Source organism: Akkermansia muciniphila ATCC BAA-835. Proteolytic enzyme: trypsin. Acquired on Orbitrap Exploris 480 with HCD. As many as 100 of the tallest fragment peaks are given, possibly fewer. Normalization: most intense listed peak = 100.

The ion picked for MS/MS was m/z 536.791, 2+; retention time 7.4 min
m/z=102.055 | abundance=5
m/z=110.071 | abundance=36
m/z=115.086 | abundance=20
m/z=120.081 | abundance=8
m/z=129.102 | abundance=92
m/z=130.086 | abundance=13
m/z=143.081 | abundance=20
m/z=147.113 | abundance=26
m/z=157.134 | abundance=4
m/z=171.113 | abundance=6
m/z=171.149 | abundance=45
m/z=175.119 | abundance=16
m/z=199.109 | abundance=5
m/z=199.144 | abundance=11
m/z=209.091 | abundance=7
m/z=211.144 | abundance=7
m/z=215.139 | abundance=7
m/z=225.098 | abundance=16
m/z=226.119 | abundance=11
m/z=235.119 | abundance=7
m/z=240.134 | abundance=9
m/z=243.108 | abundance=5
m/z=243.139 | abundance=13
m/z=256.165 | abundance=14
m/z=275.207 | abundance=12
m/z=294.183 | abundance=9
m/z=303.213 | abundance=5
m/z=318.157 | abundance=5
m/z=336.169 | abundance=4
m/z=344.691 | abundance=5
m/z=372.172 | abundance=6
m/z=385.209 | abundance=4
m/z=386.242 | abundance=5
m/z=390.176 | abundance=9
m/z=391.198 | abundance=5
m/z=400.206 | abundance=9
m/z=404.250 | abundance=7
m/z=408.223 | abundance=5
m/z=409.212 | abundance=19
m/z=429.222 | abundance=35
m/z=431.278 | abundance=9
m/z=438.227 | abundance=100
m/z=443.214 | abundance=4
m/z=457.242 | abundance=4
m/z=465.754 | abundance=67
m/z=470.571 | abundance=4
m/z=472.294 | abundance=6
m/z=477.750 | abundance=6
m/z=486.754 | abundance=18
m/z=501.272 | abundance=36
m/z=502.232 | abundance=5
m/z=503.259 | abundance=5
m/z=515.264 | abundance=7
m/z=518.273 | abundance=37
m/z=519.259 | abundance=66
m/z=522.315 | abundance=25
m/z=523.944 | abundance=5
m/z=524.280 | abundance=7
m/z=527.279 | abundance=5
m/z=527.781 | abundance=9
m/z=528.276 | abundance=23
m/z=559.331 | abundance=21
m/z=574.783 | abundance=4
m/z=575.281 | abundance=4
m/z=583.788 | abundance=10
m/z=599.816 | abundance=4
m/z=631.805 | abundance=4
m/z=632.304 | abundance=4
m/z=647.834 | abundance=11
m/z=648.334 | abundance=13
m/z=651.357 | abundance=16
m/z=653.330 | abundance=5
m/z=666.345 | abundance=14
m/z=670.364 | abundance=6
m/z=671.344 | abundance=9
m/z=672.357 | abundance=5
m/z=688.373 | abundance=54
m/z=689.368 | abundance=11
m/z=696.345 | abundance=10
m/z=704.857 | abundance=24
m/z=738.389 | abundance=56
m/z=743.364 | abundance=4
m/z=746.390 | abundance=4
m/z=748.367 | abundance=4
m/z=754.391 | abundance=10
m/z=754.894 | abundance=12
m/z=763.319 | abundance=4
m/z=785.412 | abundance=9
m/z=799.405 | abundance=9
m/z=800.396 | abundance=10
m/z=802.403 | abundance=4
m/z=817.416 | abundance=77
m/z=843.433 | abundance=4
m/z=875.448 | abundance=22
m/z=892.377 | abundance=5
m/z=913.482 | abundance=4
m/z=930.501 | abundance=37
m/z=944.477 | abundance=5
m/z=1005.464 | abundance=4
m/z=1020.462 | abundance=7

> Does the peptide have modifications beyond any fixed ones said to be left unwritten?
No, none to report.

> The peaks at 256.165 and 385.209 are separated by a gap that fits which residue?
With a residue mass of 129.043, glutamate (E) matches the gap of 129.044.

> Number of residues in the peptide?
A total of 9 residues.

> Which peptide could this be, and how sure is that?
AALEEQQRK [0.99]

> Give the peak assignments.
147.11 (y1), 303.21 (y2), 559.33 (y4), 688.37 (y5), 344.69 (y5++), 817.42 (y6), 409.21 (y6++), 930.50 (y7), 465.75 (y7++), 501.27 (y8++), 143.08 (b2), 256.17 (b3), 385.21 (b4), 129.10 (y1-H2O), 130.09 (y1-NH3), 670.36 (y5-H2O), 671.34 (y5-NH3), 799.41 (y6-H2O), 800.40 (y6-NH3), 400.21 (y6-H2O++), 913.48 (y7-NH3), 457.24 (y7-NH3++), 115.09 (a2), 527.78 (precursor-H2O++), 528.28 (precursor-NH3++), 443.21 (internal ALEE), 102.06 (imm. E)
Likely co-fragmented peptide: TPHSEPLHR/2 at m/z 537.28, with 175.12 (y1), 199.11 (b2), 336.17 (b3), 522.32 (y4), 651.36 (y5), 738.39 (y6), 875.45 (y7)